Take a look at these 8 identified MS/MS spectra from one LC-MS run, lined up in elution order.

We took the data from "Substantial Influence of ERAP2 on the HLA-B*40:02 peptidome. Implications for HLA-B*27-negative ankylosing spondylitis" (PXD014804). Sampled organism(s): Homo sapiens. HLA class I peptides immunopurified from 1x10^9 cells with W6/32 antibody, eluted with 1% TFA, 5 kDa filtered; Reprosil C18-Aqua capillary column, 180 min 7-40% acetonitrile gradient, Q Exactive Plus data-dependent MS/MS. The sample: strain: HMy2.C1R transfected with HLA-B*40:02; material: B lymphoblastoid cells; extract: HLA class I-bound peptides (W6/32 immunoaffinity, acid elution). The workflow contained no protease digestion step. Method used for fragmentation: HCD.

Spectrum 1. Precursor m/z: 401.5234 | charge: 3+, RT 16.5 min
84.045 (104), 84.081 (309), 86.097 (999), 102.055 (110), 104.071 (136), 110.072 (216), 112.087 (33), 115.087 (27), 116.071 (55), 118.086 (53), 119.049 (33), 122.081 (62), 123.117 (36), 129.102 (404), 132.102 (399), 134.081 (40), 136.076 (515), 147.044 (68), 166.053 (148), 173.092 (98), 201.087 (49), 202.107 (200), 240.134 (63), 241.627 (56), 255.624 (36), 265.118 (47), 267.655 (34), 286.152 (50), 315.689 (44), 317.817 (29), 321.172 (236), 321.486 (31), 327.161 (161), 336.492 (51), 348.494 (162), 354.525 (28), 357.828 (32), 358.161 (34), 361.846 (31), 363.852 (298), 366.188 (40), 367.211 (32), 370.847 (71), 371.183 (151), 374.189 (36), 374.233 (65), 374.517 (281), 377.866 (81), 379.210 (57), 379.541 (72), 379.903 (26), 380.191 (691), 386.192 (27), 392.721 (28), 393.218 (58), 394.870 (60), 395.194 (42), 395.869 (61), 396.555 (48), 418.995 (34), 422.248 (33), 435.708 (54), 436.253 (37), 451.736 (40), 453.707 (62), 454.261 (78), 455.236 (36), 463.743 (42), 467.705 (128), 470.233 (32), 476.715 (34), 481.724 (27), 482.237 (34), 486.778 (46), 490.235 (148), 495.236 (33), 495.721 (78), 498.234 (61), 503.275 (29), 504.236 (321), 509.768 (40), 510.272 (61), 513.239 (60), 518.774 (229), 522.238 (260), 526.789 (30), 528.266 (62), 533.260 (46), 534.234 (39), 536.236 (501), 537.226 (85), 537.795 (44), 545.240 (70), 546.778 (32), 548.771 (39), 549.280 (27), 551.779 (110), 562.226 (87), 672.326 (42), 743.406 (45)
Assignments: 84.045 [immonium E-18] | 86.097 [immonium L/I] | 102.055 [immonium E] | 110.072 [immonium H] | 112.087 [immonium R-17] | 132.102 [y_1] | 321.172 [y_5^2+] | 380.191 [y_3-18] | 455.236 [y_7-17^2+] | 463.743 [y_7^2+] | 467.705 [b_7^2+] | 498.234 [b_4-64] | 528.266 [y_8^2+] | 534.234 [a_4] | 536.236 [b_8^2+] | 562.226 [b_4]
Match: M(ox)ERESREHL [95%]
Intensity explained: 35%; Species: Homo sapiens

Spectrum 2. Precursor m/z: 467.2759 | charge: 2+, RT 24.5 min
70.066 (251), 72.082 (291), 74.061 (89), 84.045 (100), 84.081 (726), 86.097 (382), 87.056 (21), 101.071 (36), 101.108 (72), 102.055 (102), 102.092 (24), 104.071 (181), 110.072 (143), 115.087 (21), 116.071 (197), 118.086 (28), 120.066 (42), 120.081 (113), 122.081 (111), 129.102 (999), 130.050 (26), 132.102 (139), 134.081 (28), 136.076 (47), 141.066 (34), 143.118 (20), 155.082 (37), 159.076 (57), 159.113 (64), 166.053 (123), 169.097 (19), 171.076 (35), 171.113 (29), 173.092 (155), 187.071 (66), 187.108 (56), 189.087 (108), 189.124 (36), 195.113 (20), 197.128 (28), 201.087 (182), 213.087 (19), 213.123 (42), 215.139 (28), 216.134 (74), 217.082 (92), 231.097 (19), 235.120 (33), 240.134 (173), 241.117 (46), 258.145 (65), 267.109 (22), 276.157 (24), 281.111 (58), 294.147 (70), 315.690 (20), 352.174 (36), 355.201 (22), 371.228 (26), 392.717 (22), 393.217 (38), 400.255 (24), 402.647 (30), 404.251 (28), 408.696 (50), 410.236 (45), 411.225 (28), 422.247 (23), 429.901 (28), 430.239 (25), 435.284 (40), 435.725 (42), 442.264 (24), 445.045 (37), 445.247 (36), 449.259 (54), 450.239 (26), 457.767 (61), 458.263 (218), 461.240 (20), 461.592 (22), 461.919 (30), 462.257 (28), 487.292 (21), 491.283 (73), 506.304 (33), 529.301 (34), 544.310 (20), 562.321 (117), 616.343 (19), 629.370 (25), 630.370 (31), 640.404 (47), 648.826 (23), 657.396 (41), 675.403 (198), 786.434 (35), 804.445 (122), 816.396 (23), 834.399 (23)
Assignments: 72.082 [immonium V] | 84.045 [immonium E-18] | 84.081 [immonium K-17] | 86.097 [immonium L/I] | 101.108 [a_1] | 102.055 [immonium E] | 166.053 [y_1] | 240.134 [b_2-18] | 241.117 [b_2-17] | 258.145 [b_2] | 294.147 [y_2] | 393.217 [y_3] | 410.236 [b_4-18] | 411.225 [b_4-17] | 506.304 [y_4] | 640.404 [b_6]
Match: KEAVLVKM(ox) [99%]
Intensity explained: 29%; Species: Homo sapiens

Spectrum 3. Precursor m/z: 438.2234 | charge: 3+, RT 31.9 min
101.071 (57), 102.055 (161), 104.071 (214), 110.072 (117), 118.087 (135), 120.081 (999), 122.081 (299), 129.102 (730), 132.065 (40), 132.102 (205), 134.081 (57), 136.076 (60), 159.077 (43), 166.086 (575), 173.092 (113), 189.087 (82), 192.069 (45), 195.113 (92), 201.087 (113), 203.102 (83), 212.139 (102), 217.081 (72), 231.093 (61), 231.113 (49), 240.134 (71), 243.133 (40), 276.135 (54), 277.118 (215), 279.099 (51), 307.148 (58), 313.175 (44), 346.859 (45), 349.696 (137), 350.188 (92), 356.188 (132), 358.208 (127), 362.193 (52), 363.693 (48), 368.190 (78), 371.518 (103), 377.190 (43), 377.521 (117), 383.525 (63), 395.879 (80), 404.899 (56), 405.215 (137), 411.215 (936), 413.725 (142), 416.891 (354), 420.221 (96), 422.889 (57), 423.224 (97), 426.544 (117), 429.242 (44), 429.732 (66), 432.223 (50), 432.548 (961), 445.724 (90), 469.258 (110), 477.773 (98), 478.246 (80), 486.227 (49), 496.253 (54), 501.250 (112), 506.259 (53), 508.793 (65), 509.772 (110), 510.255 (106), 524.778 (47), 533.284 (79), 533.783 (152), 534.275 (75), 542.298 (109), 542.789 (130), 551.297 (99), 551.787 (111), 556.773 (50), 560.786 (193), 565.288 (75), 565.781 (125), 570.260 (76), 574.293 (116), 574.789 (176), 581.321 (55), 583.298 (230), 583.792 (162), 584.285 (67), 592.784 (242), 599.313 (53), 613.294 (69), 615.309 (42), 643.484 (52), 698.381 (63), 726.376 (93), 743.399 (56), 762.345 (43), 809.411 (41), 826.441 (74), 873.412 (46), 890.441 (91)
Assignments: 102.055 [immonium E] | 120.081 [immonium F] | 166.086 [y_1] | 240.134 [b_2-18] | 277.118 [y_2-18] | 307.148 [b_5-17^2+] | 363.693 [b_6-17^2+] | 405.215 [y_3-18] | 416.891 [p-64^3+] | 423.224 [y_3] | 432.223 [p-18^3+] | 432.548 [p-17^3+] | 445.724 [b_7^2+] | 506.259 [y_4-64] | 509.772 [b_8^2+] | 560.786 [y_9-64^2+] | 565.288 [b_9-18^2+] | 565.781 [b_9-17^2+] | 570.260 [y_4] | 574.293 [b_9^2+] | 592.784 [y_9^2+] | 613.294 [b_5-17] | 726.376 [b_6-17] | 743.399 [b_6] | 826.441 [b_7-64] | 873.412 [b_7-17] | 890.441 [b_7]
Match: KERESIM(ox)KEF [99%]
Intensity explained: 39%; Species: Homo sapiens

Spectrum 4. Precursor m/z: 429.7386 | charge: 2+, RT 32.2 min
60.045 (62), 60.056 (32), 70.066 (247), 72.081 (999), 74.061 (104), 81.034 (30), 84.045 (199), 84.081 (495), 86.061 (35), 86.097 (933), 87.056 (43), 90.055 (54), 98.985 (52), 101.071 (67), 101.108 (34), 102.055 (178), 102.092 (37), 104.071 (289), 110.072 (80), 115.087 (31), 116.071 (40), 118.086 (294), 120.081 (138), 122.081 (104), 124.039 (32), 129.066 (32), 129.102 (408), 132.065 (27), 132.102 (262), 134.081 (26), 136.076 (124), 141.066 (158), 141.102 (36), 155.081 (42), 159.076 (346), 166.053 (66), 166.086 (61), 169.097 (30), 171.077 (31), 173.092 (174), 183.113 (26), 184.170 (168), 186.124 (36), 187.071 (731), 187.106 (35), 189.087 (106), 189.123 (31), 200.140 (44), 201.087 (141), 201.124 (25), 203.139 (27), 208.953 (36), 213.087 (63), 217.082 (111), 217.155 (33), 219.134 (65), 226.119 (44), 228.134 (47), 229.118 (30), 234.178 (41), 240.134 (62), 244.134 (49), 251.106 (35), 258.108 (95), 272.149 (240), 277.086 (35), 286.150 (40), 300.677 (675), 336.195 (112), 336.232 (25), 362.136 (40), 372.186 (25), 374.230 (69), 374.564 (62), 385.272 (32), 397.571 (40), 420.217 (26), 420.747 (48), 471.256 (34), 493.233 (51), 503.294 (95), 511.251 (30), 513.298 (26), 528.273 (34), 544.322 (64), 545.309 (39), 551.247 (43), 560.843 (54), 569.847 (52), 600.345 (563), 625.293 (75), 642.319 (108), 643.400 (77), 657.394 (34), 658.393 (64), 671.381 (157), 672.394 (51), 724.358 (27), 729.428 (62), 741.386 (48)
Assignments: 72.081 [immonium V] | 84.045 [immonium E-18] | 84.081 [immonium K-17] | 87.056 [immonium N] | 101.108 [a_1] | 102.055 [immonium E] | 118.086 [y_1] | 217.155 [y_2] | 240.134 [b_2-18] | 372.186 [b_3] | 471.256 [b_4] | 511.251 [b_5-17] | 528.273 [b_5] | 625.293 [b_6-17] | 642.319 [b_6] | 724.358 [b_7-17] | 741.386 [b_7]
Match: KENVGNVV [98%]
Intensity explained: 23%; Species: Homo sapiens

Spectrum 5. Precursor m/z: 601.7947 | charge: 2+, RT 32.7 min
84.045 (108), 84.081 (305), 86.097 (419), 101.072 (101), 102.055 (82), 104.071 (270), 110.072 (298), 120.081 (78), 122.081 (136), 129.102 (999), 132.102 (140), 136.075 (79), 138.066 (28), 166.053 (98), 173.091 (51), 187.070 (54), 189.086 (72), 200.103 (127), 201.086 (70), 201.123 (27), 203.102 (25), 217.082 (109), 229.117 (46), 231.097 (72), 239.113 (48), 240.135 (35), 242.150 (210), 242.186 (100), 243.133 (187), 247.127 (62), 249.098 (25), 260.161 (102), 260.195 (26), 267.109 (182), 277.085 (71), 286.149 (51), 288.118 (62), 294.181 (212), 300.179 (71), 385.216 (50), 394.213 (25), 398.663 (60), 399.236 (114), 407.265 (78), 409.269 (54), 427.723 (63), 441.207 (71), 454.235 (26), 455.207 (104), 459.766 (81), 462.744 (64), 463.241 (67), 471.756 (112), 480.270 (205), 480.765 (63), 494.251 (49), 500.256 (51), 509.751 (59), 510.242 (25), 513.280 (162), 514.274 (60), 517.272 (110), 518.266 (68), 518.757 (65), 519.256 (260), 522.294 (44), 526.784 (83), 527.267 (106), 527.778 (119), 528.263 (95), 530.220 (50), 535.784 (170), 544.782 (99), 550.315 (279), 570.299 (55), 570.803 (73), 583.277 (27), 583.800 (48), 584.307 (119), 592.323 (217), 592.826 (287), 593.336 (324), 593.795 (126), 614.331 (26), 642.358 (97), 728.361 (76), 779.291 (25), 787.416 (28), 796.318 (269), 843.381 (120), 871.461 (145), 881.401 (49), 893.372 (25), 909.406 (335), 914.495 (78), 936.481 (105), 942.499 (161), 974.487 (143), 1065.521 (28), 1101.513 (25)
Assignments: 84.045 [immonium E-18] | 84.081 [immonium K-17] | 86.097 [immonium L/I] | 102.055 [immonium E] | 110.072 [immonium H] | 120.081 [immonium F] | 239.113 [a_2] | 249.098 [b_2-18] | 267.109 [b_2] | 294.181 [y_2] | 398.663 [b_7^2+] | 407.265 [y_3] | 455.207 [b_8^2+] | 510.242 [b_9-18^2+] | 519.256 [b_9^2+] | 522.294 [y_4] | 779.291 [b_7-17] | 796.318 [b_7] | 909.406 [b_8] | 936.481 [y_8] | 1065.521 [y_9]
Match: HEKDNGDIKF [99%]
Intensity explained: 27%; Species: Homo sapiens
Further peaks fit a co-eluting peptide: REIKDTQAQL [z=2] - 132.102 [y_1] | 260.161 [y_2] | 286.149 [b_2] | 399.236 [b_3] | 642.358 [b_5] | 871.461 [b_7] | 942.499 [b_8]

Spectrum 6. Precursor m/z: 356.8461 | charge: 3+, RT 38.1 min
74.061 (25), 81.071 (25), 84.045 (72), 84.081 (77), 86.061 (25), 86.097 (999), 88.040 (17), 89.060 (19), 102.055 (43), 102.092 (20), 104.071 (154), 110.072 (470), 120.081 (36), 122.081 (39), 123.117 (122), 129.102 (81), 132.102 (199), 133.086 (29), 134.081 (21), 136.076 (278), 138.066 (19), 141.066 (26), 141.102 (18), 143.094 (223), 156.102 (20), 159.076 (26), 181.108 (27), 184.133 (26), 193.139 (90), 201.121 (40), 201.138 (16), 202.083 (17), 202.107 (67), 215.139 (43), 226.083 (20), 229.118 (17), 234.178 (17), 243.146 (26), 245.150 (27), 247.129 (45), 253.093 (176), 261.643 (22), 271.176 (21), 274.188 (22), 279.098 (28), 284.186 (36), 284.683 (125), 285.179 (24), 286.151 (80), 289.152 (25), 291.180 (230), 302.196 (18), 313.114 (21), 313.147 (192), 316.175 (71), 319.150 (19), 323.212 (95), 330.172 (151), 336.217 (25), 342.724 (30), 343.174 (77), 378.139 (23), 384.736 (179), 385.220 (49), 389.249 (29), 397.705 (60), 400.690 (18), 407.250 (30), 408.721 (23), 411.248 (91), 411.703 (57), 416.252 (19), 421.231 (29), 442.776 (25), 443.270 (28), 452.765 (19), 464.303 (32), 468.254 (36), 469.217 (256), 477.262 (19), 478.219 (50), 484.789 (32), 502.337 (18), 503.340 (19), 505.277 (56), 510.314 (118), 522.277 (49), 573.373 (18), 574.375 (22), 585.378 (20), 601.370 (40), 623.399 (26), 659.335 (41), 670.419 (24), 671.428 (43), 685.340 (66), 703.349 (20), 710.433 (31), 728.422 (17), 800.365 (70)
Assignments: 86.097 [immonium L/I] | 88.040 [immonium D] | 110.072 [immonium H] | 132.102 [y_1] | 136.076 [immonium Y] | 229.118 [y_2-18] | 247.129 [y_2] | 253.093 [b_2] | 261.643 [b_4^2+] | 279.098 [internal YD] | 330.172 [b_5^2+] | 343.174 [y_5-18^2+] | 385.220 [internal DIR] | 407.250 [internal IRH] | 408.721 [y_6^2+] | 411.703 [b_6^2+] | 469.217 [b_7^2+] | 522.277 [b_4] | 659.335 [b_5] | 685.340 [y_5-18] | 703.349 [y_5]
Match: HDIRHYDL [99%]
Intensity explained: 45%; Species: Homo sapiens
Further peaks fit a co-eluting peptide: IENSIVHRV [z=3] - 274.188 [y_2] | 411.248 [y_3] | 510.314 [y_4] | 623.399 [y_5] | 710.433 [y_6]

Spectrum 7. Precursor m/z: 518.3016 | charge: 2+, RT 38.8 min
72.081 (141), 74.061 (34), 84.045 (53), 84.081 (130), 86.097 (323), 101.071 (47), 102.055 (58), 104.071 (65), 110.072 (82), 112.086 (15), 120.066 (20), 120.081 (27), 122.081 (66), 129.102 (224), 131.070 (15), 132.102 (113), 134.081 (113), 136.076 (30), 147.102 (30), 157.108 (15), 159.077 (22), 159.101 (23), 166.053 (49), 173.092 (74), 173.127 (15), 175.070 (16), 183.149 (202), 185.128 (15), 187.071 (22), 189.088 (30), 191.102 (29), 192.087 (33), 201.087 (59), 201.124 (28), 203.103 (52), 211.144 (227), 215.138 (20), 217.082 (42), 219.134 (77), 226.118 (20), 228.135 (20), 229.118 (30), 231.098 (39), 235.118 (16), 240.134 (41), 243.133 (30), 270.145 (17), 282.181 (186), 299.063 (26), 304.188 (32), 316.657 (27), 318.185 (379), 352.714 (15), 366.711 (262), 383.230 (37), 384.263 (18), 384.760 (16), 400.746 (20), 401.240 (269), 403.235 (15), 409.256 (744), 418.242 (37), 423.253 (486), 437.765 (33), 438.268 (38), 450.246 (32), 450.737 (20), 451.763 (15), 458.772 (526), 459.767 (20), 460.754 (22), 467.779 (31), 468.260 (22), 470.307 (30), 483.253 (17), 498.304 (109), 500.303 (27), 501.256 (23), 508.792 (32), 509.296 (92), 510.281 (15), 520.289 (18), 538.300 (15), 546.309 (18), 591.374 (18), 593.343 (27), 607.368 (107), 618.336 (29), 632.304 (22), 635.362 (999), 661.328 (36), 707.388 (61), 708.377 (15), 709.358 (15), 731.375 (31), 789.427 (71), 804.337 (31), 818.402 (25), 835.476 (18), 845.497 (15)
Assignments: 72.081 [immonium V] | 74.061 [immonium T] | 84.045 [immonium E-18] | 86.097 [immonium L/I] | 102.055 [y_1-18] | 110.072 [immonium H] | 112.086 [immonium R-17] | 120.066 [y_1] | 173.092 [y_2-18] | 183.149 [internal PL-28] | 185.128 [internal LA] | 191.102 [y_2] | 201.124 [internal EV-28] | 211.144 [internal PL] | 229.118 [internal EV] | 235.118 [internal HP] | 282.181 [internal PLA] | 304.188 [y_3] | 318.185 [b_5^2+] | 366.711 [b_6^2+] | 383.230 [y_4-18] | 401.240 [y_4] | 423.253 [b_7^2+] | 458.772 [b_8^2+] | 470.307 [a_4] | 498.304 [b_4] | 509.296 [p-18^2+] | 520.289 [y_5-18] | 538.300 [y_5] | 607.368 [a_5] | 618.336 [b_5-17] | 635.362 [b_5] | 845.497 [b_7]
Match: REVIHPLAT [99%]
Intensity explained: 61%

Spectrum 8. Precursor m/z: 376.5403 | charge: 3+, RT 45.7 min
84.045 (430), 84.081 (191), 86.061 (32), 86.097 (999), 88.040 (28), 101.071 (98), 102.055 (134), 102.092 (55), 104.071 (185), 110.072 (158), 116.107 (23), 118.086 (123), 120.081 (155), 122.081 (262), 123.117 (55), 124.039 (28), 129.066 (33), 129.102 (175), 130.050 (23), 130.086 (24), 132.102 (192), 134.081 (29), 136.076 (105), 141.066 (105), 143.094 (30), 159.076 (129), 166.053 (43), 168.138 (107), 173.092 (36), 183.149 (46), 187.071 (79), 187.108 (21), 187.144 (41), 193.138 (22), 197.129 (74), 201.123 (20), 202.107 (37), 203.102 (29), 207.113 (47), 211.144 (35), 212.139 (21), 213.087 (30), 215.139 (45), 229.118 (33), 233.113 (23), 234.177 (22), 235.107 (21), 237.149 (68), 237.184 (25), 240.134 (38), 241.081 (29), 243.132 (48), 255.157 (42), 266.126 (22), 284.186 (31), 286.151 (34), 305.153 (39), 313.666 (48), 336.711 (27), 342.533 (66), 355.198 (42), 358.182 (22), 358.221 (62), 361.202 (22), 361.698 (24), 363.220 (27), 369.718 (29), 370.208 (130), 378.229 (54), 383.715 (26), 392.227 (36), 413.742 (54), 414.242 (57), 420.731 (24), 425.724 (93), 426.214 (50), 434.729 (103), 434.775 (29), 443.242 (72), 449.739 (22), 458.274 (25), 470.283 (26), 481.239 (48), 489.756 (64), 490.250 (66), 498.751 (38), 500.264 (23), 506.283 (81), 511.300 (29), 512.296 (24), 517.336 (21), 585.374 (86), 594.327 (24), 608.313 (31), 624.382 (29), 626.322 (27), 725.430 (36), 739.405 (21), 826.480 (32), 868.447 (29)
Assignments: 84.045 [immonium E-18] | 84.081 [immonium K-17] | 86.097 [immonium L/I] | 88.040 [immonium D] | 101.071 [immonium Q] | 102.055 [immonium E] | 132.102 [y_1] | 240.134 [b_2-18] | 243.132 [y_2-17] | 305.153 [b_5-17^2+] | 313.666 [b_5^2+] | 361.202 [b_6-18^2+] | 361.698 [b_6-17^2+] | 370.208 [b_6^2+] | 414.242 [b_3] | 425.724 [b_7-18^2+] | 426.214 [b_7-17^2+] | 434.729 [b_7^2+] | 489.756 [b_8-18^2+] | 490.250 [b_8-17^2+] | 498.751 [b_8^2+] | 500.264 [y_8^2+] | 511.300 [b_4] | 608.313 [b_5-18] | 626.322 [b_5] | 739.405 [b_6] | 868.447 [b_7]
Match: KERPDLEQL [99%]
Intensity explained: 44%; Species: Homo sapiens